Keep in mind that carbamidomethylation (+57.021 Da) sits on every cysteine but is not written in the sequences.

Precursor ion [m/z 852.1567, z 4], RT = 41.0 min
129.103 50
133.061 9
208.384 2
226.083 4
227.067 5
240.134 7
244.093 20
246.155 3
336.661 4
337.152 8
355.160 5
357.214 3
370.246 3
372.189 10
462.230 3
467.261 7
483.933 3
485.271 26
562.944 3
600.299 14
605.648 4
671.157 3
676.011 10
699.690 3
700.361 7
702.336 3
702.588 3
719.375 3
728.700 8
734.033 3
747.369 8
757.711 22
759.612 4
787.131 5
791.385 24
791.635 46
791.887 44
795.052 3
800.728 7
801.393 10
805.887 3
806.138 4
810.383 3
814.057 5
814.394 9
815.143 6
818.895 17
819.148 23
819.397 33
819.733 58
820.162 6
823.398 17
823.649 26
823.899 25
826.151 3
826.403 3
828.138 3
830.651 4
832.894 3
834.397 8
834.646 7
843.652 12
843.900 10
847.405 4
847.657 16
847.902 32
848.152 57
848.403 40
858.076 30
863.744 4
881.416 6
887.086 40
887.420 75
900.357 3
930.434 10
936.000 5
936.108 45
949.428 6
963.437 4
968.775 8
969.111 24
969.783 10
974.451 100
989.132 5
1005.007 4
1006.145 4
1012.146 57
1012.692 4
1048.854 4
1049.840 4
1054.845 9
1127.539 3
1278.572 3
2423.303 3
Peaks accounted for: 246.155 y2 +RA, 462.230 y4 +SE, 562.944 y17³⁺, 605.648 y18³⁺ +K, 676.011 y20³⁺ +PN, 699.690 y21³⁺ +A, 728.700 y22³⁺ +S, 757.711 y23³⁺ +S, 800.728 y24³⁺ +E, 819.733 y25³⁺ +G, 858.076 y26³⁺ +D, 887.086 y27³⁺ +S, 936.108 y28³⁺ +F, 974.451 y29³⁺ +D, 1012.146 y30³⁺ +L, 1054.845 y31³⁺ +K, 791.385 y31⁴⁺, 823.398 y32⁴⁺ +Q, 244.093 b2 +DQ, 372.189 b3 +K, 485.271 b4 +L, 600.299 b5 +D, 747.369 b6 +F, 834.397 b7 +S, 949.428 b8 +D, 1005.007 y20-NH3²⁺, 226.083 b2-H2O, 227.067 b2-NH3, 355.160 b3-NH3, 467.261 b4-H2O, 719.375 a6, 847.657 p-H2O⁴⁺, 847.902 p-NH3⁴⁺, 357.214 internal KLD, 370.246 internal QKL, 791.635 y31⁴⁺ 13C, 791.887 y31⁴⁺ 13C2, 823.649 y32⁴⁺ 13C, 823.899 y32⁴⁺ 13C2, 848.152 p-NH3⁴⁺ 13C, 848.403 p-NH3⁴⁺ 13C2, 887.420 y27³⁺ 13C
Possible peptides:
1) DQKLDFSDGESSAPNKGGPRSGGNRASVESERA: firm, 99%
Modified residues: none; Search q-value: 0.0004; Residues whose order the peaks leave open: P14-N15, G17-E29, S30-E31, R32-A33

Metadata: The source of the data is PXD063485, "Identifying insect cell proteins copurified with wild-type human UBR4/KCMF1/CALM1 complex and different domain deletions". Sample source (organism): Trichoplusia ni. The sample: strain: High Five cells; material: purified recombinant human UBR4/KCMF1/CALM1 complex with copurified insect proteins; extract: HisTrap affinity and size-exclusion purification. Digestion of the proteins employed Asp-N. Note that the data were acquired on Orbitrap Exploris 480 with HCD fragmentation.